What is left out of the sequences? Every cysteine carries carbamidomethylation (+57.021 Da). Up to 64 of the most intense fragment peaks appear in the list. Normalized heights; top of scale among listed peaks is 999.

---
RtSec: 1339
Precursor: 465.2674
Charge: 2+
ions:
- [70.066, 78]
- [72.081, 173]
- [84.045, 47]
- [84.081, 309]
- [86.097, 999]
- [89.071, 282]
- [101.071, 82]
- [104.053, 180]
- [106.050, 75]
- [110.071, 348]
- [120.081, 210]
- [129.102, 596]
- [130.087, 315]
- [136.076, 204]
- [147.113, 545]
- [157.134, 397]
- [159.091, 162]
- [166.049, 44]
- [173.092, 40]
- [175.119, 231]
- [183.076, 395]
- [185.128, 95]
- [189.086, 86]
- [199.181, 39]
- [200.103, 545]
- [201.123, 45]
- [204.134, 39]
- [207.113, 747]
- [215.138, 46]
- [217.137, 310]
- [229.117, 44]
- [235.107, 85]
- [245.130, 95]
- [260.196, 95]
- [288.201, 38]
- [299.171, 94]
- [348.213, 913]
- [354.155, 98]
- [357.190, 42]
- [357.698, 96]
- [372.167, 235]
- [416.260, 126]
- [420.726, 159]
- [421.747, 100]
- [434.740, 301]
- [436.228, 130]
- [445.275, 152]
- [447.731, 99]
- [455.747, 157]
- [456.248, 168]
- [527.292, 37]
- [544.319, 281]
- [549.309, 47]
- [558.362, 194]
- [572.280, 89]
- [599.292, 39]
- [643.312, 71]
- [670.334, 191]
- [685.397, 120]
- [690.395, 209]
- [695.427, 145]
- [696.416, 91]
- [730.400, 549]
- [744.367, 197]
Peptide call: SFHINAIK
Match probability: 90%
Modifications: none; Molecular formula: C43H68N12O11; Monoisotopic mass: 928.5131 Da; Mass error: +7.7 ppm; Explained intensity: 53%; Protein: Lysosomal Pro-X carboxypeptidase (PSYICH_LOCUS4992, A0A9P0CNG3); Position in protein: 464-471; Taxon: Psylliodes chrysocephalus; Observed mass: 928.520 Da
Explained peaks:
ion	m/z
immonium L/I	86.097
y6^2	348.213
a2	207.113
y1-18	129.102
y1	147.113
int(AI-28)	157.134
immonium H	110.071
y1-17	130.087
immonium K-17	84.081
b3	372.167
immonium F	120.081
y5	558.362
b6	670.334
y4	445.275
y6	695.427
int(HINA)	436.228
y7^2	421.747
b3-18	354.155
y2	260.196
int(AI)	185.128
int(INA)	299.171
b2	235.107
b5	599.292

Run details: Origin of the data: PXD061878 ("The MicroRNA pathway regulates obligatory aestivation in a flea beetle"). The biological source of the sample is Psylliodes chrysocephalus. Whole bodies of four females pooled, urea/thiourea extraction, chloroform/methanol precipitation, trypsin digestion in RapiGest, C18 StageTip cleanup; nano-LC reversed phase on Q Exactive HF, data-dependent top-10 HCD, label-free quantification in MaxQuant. Sample conditions: material: whole body, adult females (pool of 4). Digestion was done with trypsin. The fragmentation method was HCD.